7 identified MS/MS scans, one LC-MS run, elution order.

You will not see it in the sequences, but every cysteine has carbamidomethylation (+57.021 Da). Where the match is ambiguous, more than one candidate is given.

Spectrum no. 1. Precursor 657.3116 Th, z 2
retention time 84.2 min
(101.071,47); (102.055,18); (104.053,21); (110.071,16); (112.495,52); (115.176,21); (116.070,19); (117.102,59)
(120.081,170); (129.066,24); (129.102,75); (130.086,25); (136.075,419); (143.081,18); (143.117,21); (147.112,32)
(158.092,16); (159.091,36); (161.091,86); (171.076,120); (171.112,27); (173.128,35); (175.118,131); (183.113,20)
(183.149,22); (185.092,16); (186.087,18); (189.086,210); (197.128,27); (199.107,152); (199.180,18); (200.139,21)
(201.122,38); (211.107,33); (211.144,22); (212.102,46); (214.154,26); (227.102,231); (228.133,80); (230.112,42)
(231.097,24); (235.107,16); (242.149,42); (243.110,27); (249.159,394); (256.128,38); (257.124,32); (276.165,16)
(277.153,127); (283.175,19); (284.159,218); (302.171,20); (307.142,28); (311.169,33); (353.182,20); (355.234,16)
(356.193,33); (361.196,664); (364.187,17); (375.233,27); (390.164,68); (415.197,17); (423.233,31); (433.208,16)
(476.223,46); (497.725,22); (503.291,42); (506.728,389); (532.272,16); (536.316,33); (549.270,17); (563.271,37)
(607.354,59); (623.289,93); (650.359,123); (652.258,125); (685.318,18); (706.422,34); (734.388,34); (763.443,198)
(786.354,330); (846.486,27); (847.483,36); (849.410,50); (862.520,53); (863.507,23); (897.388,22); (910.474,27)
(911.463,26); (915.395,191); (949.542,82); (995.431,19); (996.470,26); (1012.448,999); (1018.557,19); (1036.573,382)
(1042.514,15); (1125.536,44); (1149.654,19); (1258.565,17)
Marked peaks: y1 +R 175.118; y2 +W 361.196; y3 +D 476.223; y4 +F 623.289; y5 +Y 786.354; y6 +E 915.395; y7 +P 1012.448; y7(2+) 506.728; y8 +L 1125.536; y8(2+) 563.271; b2 +TS 189.086; b3 +L 302.171; y1-NH3 158.092; y6-H2O 897.388; y7-NH3 995.431; y7-H2O(2+) 497.725; b2-H2O 171.076; b3-H2O 284.159; a2 161.091; int SL-CO 173.128; int SL-H2O 183.113; int LP-CO 183.149; int PE-CO 199.107; int SL 201.122; int LP 211.144; int PE 227.102; int PEY 390.164; int PEYFD 652.258; imm. E 102.055; imm. F 120.081; imm. Y 136.075; imm. W 159.091
Interpretation: TSLPEYFDWR
Confidence in the match: 99%
Modified residues: none; Formula: C62H84N14O18; Error: -0.1 ppm; Cleavages seen: 8 of 9; Residues whose order the peaks leave open: T1-S2

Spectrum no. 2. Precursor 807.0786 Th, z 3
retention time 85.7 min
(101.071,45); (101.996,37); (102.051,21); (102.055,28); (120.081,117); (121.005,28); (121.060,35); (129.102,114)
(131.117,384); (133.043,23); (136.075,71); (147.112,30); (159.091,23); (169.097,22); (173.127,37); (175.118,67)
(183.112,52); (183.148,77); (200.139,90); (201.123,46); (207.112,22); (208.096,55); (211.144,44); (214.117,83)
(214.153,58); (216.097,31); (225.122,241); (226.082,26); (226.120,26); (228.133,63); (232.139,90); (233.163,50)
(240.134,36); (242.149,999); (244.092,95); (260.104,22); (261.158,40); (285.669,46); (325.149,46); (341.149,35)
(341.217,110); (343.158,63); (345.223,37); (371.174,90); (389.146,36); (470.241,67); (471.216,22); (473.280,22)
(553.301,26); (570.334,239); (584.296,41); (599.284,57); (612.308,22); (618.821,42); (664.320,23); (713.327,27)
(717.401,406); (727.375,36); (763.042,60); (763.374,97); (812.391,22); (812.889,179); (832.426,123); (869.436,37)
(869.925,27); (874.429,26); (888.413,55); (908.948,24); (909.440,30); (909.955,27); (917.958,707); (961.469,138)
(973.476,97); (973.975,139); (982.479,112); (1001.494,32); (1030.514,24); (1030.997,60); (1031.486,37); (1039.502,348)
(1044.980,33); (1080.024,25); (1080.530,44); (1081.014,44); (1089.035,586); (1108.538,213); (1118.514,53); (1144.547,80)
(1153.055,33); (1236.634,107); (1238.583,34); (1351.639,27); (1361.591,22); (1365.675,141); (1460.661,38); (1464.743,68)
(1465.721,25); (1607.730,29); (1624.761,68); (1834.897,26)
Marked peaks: y1 +R 175.118; y2 +G 232.139; y3 +L 345.223; y4 +Q 473.280; y5 +P 570.334; y5(2+) 285.669; y6 +F 717.401; y7 +D 832.426; y8 +E 961.469; y9 +F 1108.538; y10 +K 1236.634; y10(2+) 618.821; y11 +E 1365.675; y12 +V 1464.743; y13 +C 1624.761; y13(2+) 812.889; y14(2+) +I 869.436; y15 +P 1834.897; y15(2+) 917.958; y16(2+) +E 982.479; y17(2+) +N 1039.502; y18(2+) +V 1089.035; y19(2+) +Q 1153.055; b2 +IQ 242.149; b3 +V 341.217; b5 +NE 584.296; b16(2+) 973.476; y5-NH3 553.301; y15-H2O(2+) 908.948; y15-NH3(2+) 909.440; y18-H2O(2+) 1080.024; y18-NH3(2+) 1080.530; y19-NH3(2+) 1144.547; b2-NH3 225.122; b6-NH3 664.320; a2 214.153; int PI-CO 183.148; int QV-CO 200.139; int PI 211.144; int VN 214.117; int NE-CO 216.097; int NE-H2O 226.082; int QV 228.133; int NE 244.092; int CV 260.104; int VNE-H2O 325.149; int VNE 343.158; int PIC 371.174; int CVE 389.146; int PICV 470.241; int QVNE 471.216; int PICVE 599.284; int PICVEK 727.375; imm. Q 101.071; imm. E 102.055; imm. F 120.081; imm. C(cam) 133.043; b16(2+) M+1 973.975
Interpretation: IQVNEPICVEKFEDFPQLGR via the M+1 peak
Confidence in the match: 99%
Modified residues: only the fixed ones; Formula: C108H168N28O33S; Cleavages seen: 19 of 19; Residues whose order the peaks leave open: none

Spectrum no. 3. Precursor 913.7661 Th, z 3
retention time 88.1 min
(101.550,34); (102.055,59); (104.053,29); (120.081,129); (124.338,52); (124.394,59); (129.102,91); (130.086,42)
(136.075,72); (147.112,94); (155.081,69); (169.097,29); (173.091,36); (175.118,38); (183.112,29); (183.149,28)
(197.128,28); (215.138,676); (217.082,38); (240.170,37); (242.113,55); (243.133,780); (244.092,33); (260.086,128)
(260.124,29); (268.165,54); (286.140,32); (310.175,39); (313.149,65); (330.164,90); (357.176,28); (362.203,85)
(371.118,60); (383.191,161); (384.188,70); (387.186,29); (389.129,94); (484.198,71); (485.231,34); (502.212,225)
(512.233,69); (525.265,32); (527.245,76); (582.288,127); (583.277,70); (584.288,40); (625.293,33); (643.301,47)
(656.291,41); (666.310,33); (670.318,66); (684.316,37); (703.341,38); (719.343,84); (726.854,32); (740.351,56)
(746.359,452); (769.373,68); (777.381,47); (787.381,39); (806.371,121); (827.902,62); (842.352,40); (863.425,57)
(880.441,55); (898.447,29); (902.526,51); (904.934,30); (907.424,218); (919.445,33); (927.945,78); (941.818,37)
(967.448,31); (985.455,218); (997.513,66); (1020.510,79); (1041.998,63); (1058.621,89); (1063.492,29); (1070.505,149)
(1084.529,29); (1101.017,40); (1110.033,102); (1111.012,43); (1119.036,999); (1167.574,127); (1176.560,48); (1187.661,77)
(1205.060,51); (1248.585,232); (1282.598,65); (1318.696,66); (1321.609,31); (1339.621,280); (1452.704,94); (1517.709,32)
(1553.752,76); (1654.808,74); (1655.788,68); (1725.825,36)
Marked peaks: y1 +K 147.112; y3 +SQ 362.203; y4 +Y 525.265; y5 +G 582.288; y6 +H 719.343; y7 +S 806.371; y8 +T 907.424; y9 +L 1020.510; y10 +F 1167.574; y10(2+) 584.288; y11 +D 1282.598; y12 +G 1339.621; y12(2+) 670.318; y13 +L 1452.704; y13(2+) 726.854; y14 +T 1553.752; y14(2+) 777.381; y15 +T 1654.808; y15(2+) 827.902; y16 +A 1725.825; y16(2+) 863.425; y17(2+) +E 927.945; y18(2+) +D 985.455; y19(2+) +I 1041.998; y20(2+) +G 1070.505; y21(2+) +P 1119.036; y22(2+) +D 1176.560; y23(2+) +G 1205.060; y24(2+) +S 1248.585; b2 +IE 243.133; b3 +S 330.164; b4 +G 387.186; b5 +D 502.212; b7 +PG 656.291; b8 +I 769.373; y1-H2O 129.102; y1-NH3 130.086; y3-NH3(2+) 173.091; y12-H2O 1321.609; y17-NH3(2+) 919.445; y21-H2O(2+) 1110.033; b5-H2O 484.198; a2 215.138; int PG 155.081; int ES 217.082; int SGD 260.086; int PGI 268.165; int GID 286.140; int DPGI 383.191; int ESGD 389.129; int PGIDE 512.233; imm. E 102.055; imm. F 120.081; imm. Y 136.075
Interpretation: IESGDPGIDEATTLGDFLTSHGYSQK via the M+1 peak
Confidence in the match: 99%
Modified residues: none; Formula: C118H180N30O45; Cleavages seen: 23 of 25; Residues whose order the peaks leave open: I1-E2, S24-Q25

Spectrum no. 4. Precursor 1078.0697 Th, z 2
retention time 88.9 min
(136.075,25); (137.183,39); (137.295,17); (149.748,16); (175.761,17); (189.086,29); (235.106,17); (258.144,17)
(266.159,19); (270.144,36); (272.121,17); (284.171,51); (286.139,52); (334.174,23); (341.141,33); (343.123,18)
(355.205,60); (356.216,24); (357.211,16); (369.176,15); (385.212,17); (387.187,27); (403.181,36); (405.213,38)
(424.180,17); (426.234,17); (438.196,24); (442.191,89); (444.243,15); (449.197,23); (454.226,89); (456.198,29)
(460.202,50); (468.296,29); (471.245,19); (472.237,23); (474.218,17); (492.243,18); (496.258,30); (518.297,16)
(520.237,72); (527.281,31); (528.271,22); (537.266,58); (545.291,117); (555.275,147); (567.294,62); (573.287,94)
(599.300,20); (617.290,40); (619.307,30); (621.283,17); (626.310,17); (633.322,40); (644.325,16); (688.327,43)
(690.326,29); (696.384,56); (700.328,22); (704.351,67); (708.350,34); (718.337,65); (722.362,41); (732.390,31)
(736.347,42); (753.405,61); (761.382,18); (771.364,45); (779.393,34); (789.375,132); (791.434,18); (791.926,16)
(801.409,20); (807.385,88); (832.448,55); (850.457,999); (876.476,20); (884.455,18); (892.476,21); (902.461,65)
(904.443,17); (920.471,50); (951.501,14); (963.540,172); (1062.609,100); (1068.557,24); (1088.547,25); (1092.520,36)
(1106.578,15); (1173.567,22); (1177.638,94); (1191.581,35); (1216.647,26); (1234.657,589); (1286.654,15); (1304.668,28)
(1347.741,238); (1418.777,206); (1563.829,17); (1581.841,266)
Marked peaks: y2 +HK 284.171; y3 +A 355.205; y4 +L 468.296; y6 +PM 696.384; y7 +G 753.405; y8 +P 850.457; y9 +I 963.540; y10 +V 1062.609; y11 +D 1177.638; y12 +G 1234.657; y13 +I 1347.741; y14 +A 1418.777; y15 +Y 1581.841; y17(2+) +GI 876.476; b2 +TS 189.086; b4 +VD 403.181; b5 +G 460.202; b6 +I 573.287; b7 +Y 736.347; b8 +A 807.385; b9 +I 920.471; b11 +GD 1092.520; b12 +V 1191.581; b13 +I 1304.668; y2-H2O 266.159; y12-H2O 1216.647; y15-H2O 1563.829; b3-H2O 270.144; b5-H2O 442.191; b6-H2O 555.275; b7-H2O 718.337; b8-H2O 789.375; b9-H2O 902.461; b12-H2O 1173.567; b13-H2O 1286.654; a6 545.291; a7 708.350; a8 779.393; a9 892.476; p-H2O(2+) 1068.557; int YA 235.106; int VDG 272.121; int DGI 286.139; int GIY 334.174; int GIYA 405.213; int PGPML 496.258; int PGPMLA 567.294; imm. Y 136.075
Interpretation: TSVDGIYAIGDVIPGPMLAHK via the M+1 peak
Confidence in the match: 99%
Modified residues: none; Formula: C97H156N24O29S; Cleavages seen: 16 of 20; Residues whose order the peaks leave open: T1-S2, V3-D4, P16-M17, H20-K21

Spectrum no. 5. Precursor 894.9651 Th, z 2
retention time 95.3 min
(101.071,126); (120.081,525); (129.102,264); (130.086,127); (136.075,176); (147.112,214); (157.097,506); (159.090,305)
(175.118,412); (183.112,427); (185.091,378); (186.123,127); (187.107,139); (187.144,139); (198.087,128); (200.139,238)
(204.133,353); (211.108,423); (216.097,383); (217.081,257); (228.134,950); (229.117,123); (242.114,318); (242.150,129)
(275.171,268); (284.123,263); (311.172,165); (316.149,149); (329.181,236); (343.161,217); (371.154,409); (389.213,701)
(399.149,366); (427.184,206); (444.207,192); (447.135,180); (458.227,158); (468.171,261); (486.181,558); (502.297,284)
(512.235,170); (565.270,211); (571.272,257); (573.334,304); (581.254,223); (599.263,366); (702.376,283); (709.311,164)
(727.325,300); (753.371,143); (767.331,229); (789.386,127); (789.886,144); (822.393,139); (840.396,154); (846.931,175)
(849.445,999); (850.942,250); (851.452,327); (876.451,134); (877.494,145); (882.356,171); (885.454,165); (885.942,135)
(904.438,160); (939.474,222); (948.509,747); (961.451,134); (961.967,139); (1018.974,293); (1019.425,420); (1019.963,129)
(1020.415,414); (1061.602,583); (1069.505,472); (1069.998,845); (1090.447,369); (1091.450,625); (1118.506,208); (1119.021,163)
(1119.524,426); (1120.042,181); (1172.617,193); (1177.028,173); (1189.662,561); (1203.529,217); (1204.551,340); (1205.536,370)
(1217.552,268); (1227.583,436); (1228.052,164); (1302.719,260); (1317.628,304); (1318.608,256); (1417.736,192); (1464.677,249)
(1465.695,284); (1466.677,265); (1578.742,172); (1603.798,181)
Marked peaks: y1 +K 147.112; y2 +G 204.133; y3 +A 275.171; y4 +N 389.213; y5 +I 502.297; y6 +A 573.334; y7 +E 702.376; y8 +F 849.445; y9 +V 948.509; y10 +L 1061.602; y11 +Q 1189.662; y16(2+) 850.942; b2 +SP 185.091; b3 +G 242.114; b4 +E 371.154; b5 +D 486.181; b6 +I 599.263; b7 +Q 727.325; b9 +LV 939.474; y1-H2O 129.102; y1-NH3 130.086; y2-H2O 186.123; y2-NH3 187.107; y11-NH3 1172.617; b5-H2O 468.171; b6-H2O 581.254; b7-H2O 709.311; b8-H2O 822.393; a2 157.097; a4 343.161; a6 571.272; p-H2O(2+) 885.454; p-NH3(2+) 885.942; int PGE 284.123; int PGED 399.149; int PGEDI 512.235; imm. Q 101.071; imm. F 120.081
Interpretation: SPGEDIQLVFEAINAGK via the M+1 peak
Confidence in the match: 99%
Modified residues: none; Formula: C79H126N20O27; Cleavages seen: 16 of 16; Residues whose order the peaks leave open: none

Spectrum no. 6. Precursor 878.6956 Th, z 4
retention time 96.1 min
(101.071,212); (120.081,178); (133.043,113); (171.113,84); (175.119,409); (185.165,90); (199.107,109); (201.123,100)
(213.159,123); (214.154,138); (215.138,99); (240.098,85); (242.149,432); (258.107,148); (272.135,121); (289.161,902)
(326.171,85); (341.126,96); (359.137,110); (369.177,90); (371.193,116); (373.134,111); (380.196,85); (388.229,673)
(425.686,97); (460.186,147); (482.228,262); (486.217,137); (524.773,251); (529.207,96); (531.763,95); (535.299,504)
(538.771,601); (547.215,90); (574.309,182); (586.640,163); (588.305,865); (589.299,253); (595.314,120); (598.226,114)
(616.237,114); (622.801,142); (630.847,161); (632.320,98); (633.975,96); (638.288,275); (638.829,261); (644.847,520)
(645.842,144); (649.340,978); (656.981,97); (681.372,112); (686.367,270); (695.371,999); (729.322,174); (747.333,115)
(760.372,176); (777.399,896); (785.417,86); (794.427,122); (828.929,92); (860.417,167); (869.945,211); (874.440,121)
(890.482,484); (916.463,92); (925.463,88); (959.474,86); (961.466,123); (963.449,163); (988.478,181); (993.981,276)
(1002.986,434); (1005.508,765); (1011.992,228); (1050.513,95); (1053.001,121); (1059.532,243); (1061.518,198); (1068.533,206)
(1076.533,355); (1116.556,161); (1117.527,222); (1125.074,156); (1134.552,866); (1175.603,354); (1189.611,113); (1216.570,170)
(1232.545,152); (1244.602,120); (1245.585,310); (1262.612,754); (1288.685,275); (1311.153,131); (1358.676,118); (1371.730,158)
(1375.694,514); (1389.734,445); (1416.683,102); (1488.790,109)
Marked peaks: y1 +R 175.119; y2 +N 289.161; y3 +V 388.229; y4 +F 535.299; y5 +N 649.340; y6 +Q 777.399; y7 +L 890.482; y8 +D 1005.508; y9 +E 1134.552; y10 +Q 1262.612; y11 +L 1375.694; y12 +I 1488.790; y18(2+) 1061.518; b5 638.288; b7(2+) +PD 425.686; b8 +L 963.449; b8(2+) 482.228; b9 +I 1076.533; b9(2+) 538.771; b10 +V 1175.603; b10(2+) 588.305; b11 +L 1288.685; b11(2+) 644.847; b12 +T 1389.734; b12(2+) 695.371; b14(2+) +PT 794.427; b15(2+) +C 874.440; b18(2+) +TSS 1011.992; b19(2+) +I 1068.533; b20(2+) +L 1125.074; y2-NH3 272.135; y5-NH3 632.320; y6-NH3 760.372; y8-NH3 988.478; y9-NH3 1117.527; y10-H2O 1244.602; y10-NH3 1245.585; y10-H2O(2+) 622.801; y11-NH3 1358.676; y18-NH3(2+) 1053.001; b12-H2O 1371.730; b12-H2O(2+) 686.367; b14-H2O(2+) 785.417; b17-H2O(2+) 959.474; b18-H2O(2+) 1002.986; int TP-CO 171.113; int IV-CO 185.165; int TP 199.107; int SI 201.123; int IV 213.159; int LQ-CO 214.154; int LT 215.138; int QE-H2O 240.098; int LQ 242.149; int QE 258.107; int PDL 326.171; int PTC-H2O 341.126; int PTC 359.137; int LQE 371.193; int QED 373.134; int TPTC 460.186; int LQED 486.217; int PTCTS 547.215; imm. Q 101.071; imm. F 120.081; imm. C(cam) 133.043
Interpretation: DKQEHPDLIVLTPTCTSSILQEDLQNFVNR via the M+1 peak
Confidence in the match: 98%
Modified residues: only the fixed ones; Formula: C151H244N42O52S; Cleavages seen: 21 of 29; Residues whose order the peaks leave open: D1-H5, P6-D7, P13-T14, T16-S18

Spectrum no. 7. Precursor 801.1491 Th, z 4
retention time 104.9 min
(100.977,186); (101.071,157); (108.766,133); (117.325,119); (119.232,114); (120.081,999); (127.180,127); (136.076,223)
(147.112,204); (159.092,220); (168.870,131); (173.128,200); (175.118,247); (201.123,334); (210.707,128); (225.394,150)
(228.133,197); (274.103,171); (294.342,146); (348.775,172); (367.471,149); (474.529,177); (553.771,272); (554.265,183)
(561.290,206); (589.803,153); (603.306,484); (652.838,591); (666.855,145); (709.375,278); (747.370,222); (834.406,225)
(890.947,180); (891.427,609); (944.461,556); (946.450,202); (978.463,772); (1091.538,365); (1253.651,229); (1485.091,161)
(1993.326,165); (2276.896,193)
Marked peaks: y1 +R 175.118; y5 561.290; y6 +W 747.370; y7 +S 834.406; y8 +G 891.427; y9 +S 978.463; y10 +L 1091.538; b10(2+) 553.771; b11(2+) +V 603.306; b12(2+) +V 652.838; b13(2+) +I 709.375; b18(2+) 946.450; int IS-CO 173.128; int IS 201.123; int VQ 228.133; int DGT 274.103; imm. Q 101.071; imm. F 120.081; imm. W 159.092
Interpretation: LTGHAHFVQDVVISSDGQFALSGSWDGTLR via the M+1 peak
Confidence in the match: 90%
Modified residues: none; Formula: C142H214N40O45; Cleavages seen: 12 of 29; Residues whose order the peaks leave open: L1-D10, S14-Q18, F19-A20, D26-L29

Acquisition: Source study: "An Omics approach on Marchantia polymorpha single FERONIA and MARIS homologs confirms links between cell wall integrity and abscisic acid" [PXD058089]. The sample material stems from Marchantia polymorpha. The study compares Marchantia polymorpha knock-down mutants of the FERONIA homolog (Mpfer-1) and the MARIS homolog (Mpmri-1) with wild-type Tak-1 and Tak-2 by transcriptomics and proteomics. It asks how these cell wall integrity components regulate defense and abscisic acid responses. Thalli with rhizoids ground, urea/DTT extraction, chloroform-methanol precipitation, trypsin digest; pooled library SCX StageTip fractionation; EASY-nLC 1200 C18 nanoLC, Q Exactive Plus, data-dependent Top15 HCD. Experimental condition: run type: fraction series; material: thallus with rhizoids; pooled conditions: Tak-1, Tak-2, Mpfer-1, Mpmri-1; extract: strong cation exchange fractionation; fraction: SCX fraction 8. Digestion of the proteins employed trypsin. Instrument: Q Exactive Plus; fragmentation: HCD.